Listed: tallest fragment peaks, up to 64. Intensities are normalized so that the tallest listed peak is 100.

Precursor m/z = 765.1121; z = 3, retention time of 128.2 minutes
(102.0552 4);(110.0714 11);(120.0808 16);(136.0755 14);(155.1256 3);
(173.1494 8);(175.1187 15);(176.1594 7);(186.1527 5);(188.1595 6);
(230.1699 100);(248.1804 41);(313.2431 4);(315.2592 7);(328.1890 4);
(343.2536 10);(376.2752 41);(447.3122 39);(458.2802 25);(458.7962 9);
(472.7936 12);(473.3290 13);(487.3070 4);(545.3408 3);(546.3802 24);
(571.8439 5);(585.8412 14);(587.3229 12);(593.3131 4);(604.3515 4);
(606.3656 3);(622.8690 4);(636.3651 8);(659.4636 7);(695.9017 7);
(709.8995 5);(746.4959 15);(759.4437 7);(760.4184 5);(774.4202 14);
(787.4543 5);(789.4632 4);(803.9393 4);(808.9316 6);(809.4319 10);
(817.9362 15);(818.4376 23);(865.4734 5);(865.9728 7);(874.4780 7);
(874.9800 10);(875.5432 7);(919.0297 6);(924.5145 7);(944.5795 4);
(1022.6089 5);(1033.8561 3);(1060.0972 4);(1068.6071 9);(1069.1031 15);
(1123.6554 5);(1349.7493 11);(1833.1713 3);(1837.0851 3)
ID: (+229.16)-LDEK(+229.16)PETFESLVAK(+229.16)
How sure: very strong, 99%
Lower-ranked matches: none close
Elemental formula: C96[13C]12H176N19[15N]3O31 | Monoisotopic mass: 2292.3185 Da | Precursor mass error: -1.8 ppm | Matched intensity: 67% | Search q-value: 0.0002 | Source protein: Solute carrier family 4 (anion exchanger), member 1, adaptor protein (Slc4a1ap, E9PX68) | Taxon: Mus musculus
Peak annotations: whole tag (230.1699); y1 (376.2752); y2 (447.3122); b2 (458.2802); y3 (546.3802); b10^2 13C (818.4376); Imm-F (120.0808); y5 (746.4959); b10^2 (817.9362); b6^2 (585.8412); b9^2 (774.4202); b3 (587.3229); b4^2 (472.7936); y10 (1349.7493); b1 (343.2536); b10-H2O^2 13C (809.4319); b11^2 13C (874.9800); b7^2 (636.3651); y6 (875.5432); prec-NH3^3 (759.4437); y4 (659.4636); b11-NH3^2 (865.9728); a1 (315.2592); b11^2 (874.4780); b10-H2O^2 (808.9316); y7 (1022.6089); b8^2 (709.8995); b11-H2O^2 (865.4734); y8 (1123.6554); internal-EK(+229.16) (487.3070); Imm-E (102.0552); b4 (944.5795)

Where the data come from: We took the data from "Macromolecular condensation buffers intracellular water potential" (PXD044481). The biological source of the sample is Mus musculus. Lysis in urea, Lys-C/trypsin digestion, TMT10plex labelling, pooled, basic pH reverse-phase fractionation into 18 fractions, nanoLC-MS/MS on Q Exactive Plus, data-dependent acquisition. Conditions of this sample: material: primary lung fibroblasts; tmt channels: control, hypoosmotic, hyperosmotic, low temperature, high temperature (duplicates) mixed in one run. Proteolytic enzyme: trypsin. Ion dissociation was performed by HCD.